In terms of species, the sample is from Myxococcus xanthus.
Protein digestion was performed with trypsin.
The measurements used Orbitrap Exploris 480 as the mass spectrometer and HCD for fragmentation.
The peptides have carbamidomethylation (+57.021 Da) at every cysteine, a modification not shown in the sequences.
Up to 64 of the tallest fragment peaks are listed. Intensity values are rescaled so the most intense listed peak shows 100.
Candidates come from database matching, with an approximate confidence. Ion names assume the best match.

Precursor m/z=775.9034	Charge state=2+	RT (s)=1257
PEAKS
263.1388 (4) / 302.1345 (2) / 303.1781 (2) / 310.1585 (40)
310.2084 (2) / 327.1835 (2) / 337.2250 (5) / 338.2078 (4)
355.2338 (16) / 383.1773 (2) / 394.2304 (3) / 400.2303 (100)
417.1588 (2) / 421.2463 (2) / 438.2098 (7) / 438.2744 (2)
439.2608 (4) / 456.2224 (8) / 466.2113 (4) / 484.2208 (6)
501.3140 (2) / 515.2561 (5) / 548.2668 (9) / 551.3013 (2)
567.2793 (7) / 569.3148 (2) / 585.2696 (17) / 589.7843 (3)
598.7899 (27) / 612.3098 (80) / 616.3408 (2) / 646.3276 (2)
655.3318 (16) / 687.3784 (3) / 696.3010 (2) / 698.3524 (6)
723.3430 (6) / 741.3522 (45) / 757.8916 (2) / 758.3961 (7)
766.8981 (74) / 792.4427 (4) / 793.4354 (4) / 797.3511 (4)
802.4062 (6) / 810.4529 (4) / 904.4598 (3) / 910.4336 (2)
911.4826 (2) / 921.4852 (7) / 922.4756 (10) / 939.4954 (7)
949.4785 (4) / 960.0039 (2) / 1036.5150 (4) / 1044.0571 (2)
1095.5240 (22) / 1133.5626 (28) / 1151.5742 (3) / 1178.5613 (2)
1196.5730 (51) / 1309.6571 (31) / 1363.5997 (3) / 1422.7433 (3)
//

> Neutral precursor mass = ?
In daltons, 1549.792, from (m/z − 1.00728) × 2.

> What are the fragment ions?
* 303.1781 = y3 +AGR
* 400.2303 = y4 +P
* 515.2561 = y5 +D
* 612.3098 = y6 +P
* 741.3522 = y7 +E
* 1095.5240 = y8 +K[Biotin]
* 548.2668 = y8^2
* 1196.5730 = y9 +T
* 598.7899 = y9^2
* 1309.6571 = y10 +I
* 655.3318 = y10^2
* 1422.7433 = y11 +L
* 355.2338 = b3 +QLI
* 810.4529 = b5 +TK[Biotin]
* 939.4954 = b6 +E
* 1151.5742 = b8 +PD
* 723.3430 = y7-H2O
* 1178.5613 = y9-H2O
* 589.7843 = y9-H2O^2
* 646.3276 = y10-H2O^2
* 337.2250 = b3-H2O
* 338.2078 = b3-NH3
* 438.2744 = b4-H2O
* 792.4427 = b5-H2O
* 921.4852 = b6-H2O
* 922.4756 = b6-NH3
* 1133.5626 = b8-H2O
* 766.8981 = precursor-H2O^2
* 466.2113 = int K[Biotin]E-H2O
* 484.2208 = int K[Biotin]E
* 551.3013 = int ITK[Biotin]-H2O
* 569.3148 = int ITK[Biotin]
* 585.2696 = int TK[Biotin]E
* 696.3010 = int K[Biotin]EPD
* 698.3524 = int ITK[Biotin]E

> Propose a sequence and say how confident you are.
1) QLITK[Biotin]EPDPAGR	probable, 90%

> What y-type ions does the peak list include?
y3, y4, y5, y6, y7, y8, y9, y10 and y11.

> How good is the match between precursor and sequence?
Calculated m/z: 775.9034; error: 0.0 ppm.